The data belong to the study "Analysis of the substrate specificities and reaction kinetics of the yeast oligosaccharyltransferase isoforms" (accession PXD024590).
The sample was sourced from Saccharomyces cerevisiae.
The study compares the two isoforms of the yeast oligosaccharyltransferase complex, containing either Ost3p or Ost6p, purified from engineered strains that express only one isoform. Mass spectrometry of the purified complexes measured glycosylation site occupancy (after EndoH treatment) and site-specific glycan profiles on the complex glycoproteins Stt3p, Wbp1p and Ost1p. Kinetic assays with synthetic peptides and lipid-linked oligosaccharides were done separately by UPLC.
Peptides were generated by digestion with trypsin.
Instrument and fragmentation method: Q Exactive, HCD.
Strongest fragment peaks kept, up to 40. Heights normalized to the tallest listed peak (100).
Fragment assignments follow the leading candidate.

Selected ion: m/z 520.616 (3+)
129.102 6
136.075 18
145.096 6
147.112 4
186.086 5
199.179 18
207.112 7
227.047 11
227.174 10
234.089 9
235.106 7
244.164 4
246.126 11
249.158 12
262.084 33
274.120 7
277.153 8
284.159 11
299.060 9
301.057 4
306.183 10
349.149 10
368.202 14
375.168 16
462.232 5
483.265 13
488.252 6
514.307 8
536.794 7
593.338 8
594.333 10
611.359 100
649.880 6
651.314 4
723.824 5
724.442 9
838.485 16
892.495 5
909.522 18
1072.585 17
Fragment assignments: 147.112 [y1]; 244.164 [y2]; 514.307 [y4]; 611.359 [y5]; 306.183 [y5++]; 724.442 [y6]; 838.485 [y7]; 909.522 [y8]; 1072.585 [y9]; 536.794 [y9++]; 593.338 [y10++]; 649.880 [y11++]; 262.084 [b2]; 375.168 [b3]; 488.252 [b4]; 651.314 [b5]; 129.102 [y1-H2O]; 594.333 [y5-NH3]; 892.495 [y8-NH3]; 234.089 [a2]; 186.086 [internal AN]; 199.179 [internal II-CO]; 207.112 [internal YA-CO]; 227.174 [internal II]; 235.106 [internal YA]; 246.126 [internal C[+57.0215]I-CO]; 249.158 [internal IY-CO]; 274.120 [internal C[+57.0215]I]; 277.153 [internal IY]; 349.149 [internal YAN]; 368.202 [internal PNR]; 462.232 [internal IYAN]; 136.075 [imm. Y]
Leading candidate: TC[+57.0215]IIYANLPNRPK
Estimated probability: 0.99
Could also be: none in contention
Modified residues: carbamidomethylation on C2
Chemical formula: C69H114N20O19S
Theoretical neutral mass: 1558.8290 Da
Intensity explained: 88%
Cleavages seen: 10 of 12
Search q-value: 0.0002
From protein: Nucleoporin NUP116/NSP116 (NUP116, Q02630)
Residues: 1030-1042
Neutral mass: 1558.826 Da
Residues whose order the peaks leave open: T1-C2, N10-R11